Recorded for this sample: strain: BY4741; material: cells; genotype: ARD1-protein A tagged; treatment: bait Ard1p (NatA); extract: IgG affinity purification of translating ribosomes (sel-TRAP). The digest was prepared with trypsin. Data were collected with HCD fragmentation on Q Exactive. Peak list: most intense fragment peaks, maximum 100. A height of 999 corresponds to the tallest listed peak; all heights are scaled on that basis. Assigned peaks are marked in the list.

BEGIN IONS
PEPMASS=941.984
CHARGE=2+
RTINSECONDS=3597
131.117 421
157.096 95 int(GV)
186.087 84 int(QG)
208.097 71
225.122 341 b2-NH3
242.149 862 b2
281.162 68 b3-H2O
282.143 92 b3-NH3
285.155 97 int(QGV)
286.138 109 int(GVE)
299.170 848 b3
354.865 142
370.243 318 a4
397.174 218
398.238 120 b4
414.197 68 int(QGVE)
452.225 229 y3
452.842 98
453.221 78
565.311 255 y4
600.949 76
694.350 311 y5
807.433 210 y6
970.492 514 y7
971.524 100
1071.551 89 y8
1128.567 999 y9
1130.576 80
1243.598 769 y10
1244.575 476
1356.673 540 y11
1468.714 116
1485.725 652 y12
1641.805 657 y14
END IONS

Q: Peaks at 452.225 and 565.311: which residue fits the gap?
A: For a gap of 113.086, the match is leucine or isoleucine (L/I), with residue mass 113.084.

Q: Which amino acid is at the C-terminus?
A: It is arginine (R).

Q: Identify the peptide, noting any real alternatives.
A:
* LQGVELDGTYLEINYR | 99%

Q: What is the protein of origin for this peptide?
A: RNA-binding protein NAB6 (NAB6, Q03735), residues 531 to 546.

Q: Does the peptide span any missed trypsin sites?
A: It has none.